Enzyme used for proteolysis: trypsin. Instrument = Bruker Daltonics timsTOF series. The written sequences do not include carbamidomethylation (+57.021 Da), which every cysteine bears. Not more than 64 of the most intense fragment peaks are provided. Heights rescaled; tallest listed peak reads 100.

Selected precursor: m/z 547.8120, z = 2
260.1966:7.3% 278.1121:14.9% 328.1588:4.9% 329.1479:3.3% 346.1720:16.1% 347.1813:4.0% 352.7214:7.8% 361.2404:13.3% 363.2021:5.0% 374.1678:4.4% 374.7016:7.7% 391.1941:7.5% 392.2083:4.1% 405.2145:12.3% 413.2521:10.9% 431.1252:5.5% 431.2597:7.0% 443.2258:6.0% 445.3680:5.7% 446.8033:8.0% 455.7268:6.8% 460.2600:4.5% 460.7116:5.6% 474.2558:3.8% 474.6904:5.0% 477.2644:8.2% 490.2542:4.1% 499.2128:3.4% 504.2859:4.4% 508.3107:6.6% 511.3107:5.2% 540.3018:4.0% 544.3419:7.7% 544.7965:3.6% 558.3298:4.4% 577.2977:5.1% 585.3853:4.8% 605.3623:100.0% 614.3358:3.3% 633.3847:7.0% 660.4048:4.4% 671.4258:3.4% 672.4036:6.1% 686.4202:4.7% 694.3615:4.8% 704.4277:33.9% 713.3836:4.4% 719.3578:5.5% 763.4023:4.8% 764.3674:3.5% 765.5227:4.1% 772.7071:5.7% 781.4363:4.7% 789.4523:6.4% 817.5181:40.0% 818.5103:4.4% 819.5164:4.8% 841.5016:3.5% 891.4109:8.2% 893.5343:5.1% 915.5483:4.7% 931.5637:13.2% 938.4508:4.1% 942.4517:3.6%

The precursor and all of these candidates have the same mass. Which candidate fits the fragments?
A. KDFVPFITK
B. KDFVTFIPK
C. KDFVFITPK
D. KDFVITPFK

Chosen: A (KDFVPFITK). Count the b and y ions that match: 6 for A, 4 for B, 4 for C and 4 for D.

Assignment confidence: 90%
Annotated peaks: [(352.7214, "y6++"), (361.2404, "y3+"), (363.2021, "a3+"), (374.1678, "b3-NH3+"), (391.1941, "b3+"), (490.2542, "b4+"), (508.3107, "y4+"), (605.3623, "y5+"), (686.4202, "y6-H2O+"), (704.4277, "y6+")]